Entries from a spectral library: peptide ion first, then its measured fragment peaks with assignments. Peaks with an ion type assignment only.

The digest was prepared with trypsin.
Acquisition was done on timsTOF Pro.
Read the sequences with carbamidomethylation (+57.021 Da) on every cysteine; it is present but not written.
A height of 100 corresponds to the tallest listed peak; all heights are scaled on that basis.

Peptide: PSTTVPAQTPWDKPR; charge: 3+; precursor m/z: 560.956
369.1731 [19.5%] "b4-H2O"
387.1833 [11.8%] "b4"
398.2011 [6.2%] "int PAQT"
399.7133 [4.2%] "y6²⁺"
400.2620 [36.1%] "y3"
468.2426 [18.4%] "b5-H2O"
486.2511 [28.8%] "b5"
515.2886 [25.5%] "y4"
598.3094 [16.0%] "y10²⁺"
598.8087 [20.9%] "y10²⁺ iso1"
636.3273 [4.2%] "b7-H2O"
654.3435 [7.8%] "b7"
684.3360 [4.0%] "y5-NH3"
701.3669 [35.6%] "y5"
781.3969 [5.4%] "y6-NH3"
783.4091 [7.3%] "y14-H2O²⁺"
798.4160 [100.0%] "y6"
899.4603 [19.8%] "y7"
1027.5139 [11.0%] "y8"
1098.5542 [7.9%] "y9"
1178.5878 [5.1%] "y10-NH3"
1195.6006 [13.7%] "y10"
Conf.: 99%

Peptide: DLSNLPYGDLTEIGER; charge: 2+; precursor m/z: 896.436
201.1214 [5.9%] "a2"
298.1360 [5.0%] "b3-H2O"
316.1490 [4.0%] "b3"
361.1758 [4.0%] "y3"
412.1777 [46.0%] "b4-H2O"
430.1858 [28.7%] "b4"
457.2471 [4.9%] "y4-NH3"
474.2644 [11.1%] "y4"
495.2537 [7.0%] "y9²⁺"
526.2499 [4.0%] "b5-NH3"
543.2716 [100.0%] "b5"
625.3017 [16.5%] "y11²⁺"
681.8405 [18.1%] "y12²⁺"
704.3547 [8.1%] "y6"
738.8697 [4.7%] "y13²⁺"
782.3883 [4.8%] "y14²⁺"
817.4419 [12.1%] "y7"
887.4277 [10.2%] "parent-H2O²⁺"
932.4620 [8.9%] "y8"
989.4852 [19.6%] "y9"
1249.5945 [30.3%] "y11"
Conf.: 85%
Competing matches: DLNSLPYGDLTEIGER (15%)